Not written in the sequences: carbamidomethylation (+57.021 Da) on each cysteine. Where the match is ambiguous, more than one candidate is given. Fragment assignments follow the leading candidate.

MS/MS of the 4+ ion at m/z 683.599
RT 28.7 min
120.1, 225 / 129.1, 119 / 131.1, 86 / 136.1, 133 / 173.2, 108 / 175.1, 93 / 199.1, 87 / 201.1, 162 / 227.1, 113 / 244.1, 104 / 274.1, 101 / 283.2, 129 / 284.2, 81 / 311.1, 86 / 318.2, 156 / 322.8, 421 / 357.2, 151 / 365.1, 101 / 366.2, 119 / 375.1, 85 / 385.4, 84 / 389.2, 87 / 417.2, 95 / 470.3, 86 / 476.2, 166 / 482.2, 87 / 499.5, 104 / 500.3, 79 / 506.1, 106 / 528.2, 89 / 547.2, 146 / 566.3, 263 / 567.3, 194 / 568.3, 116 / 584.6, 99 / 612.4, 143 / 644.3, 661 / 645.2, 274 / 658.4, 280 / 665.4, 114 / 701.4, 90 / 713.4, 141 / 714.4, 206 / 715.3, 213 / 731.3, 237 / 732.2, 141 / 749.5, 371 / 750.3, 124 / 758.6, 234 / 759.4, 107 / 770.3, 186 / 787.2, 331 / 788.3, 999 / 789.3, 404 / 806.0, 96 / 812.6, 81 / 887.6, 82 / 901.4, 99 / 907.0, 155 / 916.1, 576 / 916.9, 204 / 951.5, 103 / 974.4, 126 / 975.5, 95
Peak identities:
y1 175.1
y2-18 244.1
y5^2 274.1
y6^2 322.8
y3-18 357.2
y7^2 366.2
y3 375.1
y4 476.2
b4 482.2
y5 547.2
y6 644.3
y6 iso1 645.2
b11^2 658.4
b12^2 715.3
y7 731.3
y7 iso1 732.2
b13-18^2 749.5
b13^2 758.6
y8 788.3
y8 iso1 789.3
y9 901.4
b16-18^2 907.0
b16^2 916.1
b8 951.5
Best hit: HTDQKIEVCGFLSLSDIGSPATLSR (confident)
Formula: C117H191N33O40S | Theoretical neutral mass: 2730.3647 Da | Matched intensity: 55% | Bond coverage: 13 of 24 | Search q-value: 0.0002 | Species: Drosophila melanogaster | Residues whose order the peaks leave open: H1-Q4, K5-V8, C9-F11, L14-D16, L23-S24

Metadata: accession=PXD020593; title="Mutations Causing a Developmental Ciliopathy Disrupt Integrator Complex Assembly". Species listed for the study: Drosophila melanogaster and Homo sapiens. enzyme=trypsin. Data acquired on Orbitrap Fusion. MS2 resolution: low (0.5 m/z tolerance).